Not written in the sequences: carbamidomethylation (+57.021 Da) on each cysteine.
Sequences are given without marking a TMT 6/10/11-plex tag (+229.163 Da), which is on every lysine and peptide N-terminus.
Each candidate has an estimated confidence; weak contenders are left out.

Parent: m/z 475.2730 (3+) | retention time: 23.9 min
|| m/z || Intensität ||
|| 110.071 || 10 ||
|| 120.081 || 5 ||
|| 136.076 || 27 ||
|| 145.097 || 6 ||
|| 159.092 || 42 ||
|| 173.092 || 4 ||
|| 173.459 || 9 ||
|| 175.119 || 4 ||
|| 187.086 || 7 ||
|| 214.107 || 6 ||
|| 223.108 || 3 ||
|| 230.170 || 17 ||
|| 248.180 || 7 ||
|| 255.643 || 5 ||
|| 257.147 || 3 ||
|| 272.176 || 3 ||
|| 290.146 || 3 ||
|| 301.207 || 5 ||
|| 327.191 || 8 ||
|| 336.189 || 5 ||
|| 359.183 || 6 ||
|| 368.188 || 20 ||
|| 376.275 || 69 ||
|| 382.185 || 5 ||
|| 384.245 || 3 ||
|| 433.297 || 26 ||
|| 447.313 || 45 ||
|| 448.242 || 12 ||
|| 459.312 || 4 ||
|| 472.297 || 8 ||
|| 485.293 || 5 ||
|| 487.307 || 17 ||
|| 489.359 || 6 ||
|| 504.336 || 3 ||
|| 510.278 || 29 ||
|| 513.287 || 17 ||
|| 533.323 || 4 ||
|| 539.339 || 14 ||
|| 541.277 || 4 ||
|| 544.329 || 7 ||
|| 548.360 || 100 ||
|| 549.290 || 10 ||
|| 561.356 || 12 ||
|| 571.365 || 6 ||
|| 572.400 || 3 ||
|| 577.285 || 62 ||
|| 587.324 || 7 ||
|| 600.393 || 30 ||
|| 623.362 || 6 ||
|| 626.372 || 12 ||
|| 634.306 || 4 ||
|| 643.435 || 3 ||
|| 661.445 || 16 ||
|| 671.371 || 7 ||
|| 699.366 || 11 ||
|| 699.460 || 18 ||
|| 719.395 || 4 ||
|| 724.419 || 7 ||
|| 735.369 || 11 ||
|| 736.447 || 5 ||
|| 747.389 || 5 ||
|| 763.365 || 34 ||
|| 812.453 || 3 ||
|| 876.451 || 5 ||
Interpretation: AM(+15.99)EWITAK (very high)
Modifications: oxidation on M2
Molecular formula: C59[13C]8H108N12[15N]2O17S
Theoretical neutral mass: 1422.7947 Da
Error: +1.8 ppm
Matched intensity: 55%
Backbone bonds with an ion: 7 of 7
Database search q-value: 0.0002
Protein: ATP-dependent 6-phosphofructokinase, platelet type (PFKP, Q01813)
Taxon: Homo sapiens
Observed mass: 1422.797 Da
Stretches of unproven order: none
Identified fragments: 376.275 = y1, 447.313 = y2, 548.360 = y3, 661.445 = y4, 301.207 = b1, 448.242 = b2, 577.285 = b3, 763.365 = b4, 876.451 = b5, 643.435 = y4-18, 384.245 = b2-64, 513.287 = b3-64, 699.366 = b4-64, 812.453 = b5-64, 549.290 = a3, 735.369 = a4, 145.097 = internal TA-28, 173.092 = internal TA, 159.092 = W immonium, 230.170 = intact tag

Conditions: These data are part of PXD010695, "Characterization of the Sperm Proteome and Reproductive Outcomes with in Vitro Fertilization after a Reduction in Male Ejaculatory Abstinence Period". This sample is of Homo sapiens origin. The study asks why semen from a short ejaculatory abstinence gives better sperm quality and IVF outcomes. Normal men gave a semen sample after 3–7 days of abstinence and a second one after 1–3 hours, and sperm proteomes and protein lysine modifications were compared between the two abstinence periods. Sample conditions: material: sperm from semen; clinical group: normal. The proteins underwent trypsin digestion. Fragmentation by HCD; spectra measured on Orbitrap Fusion.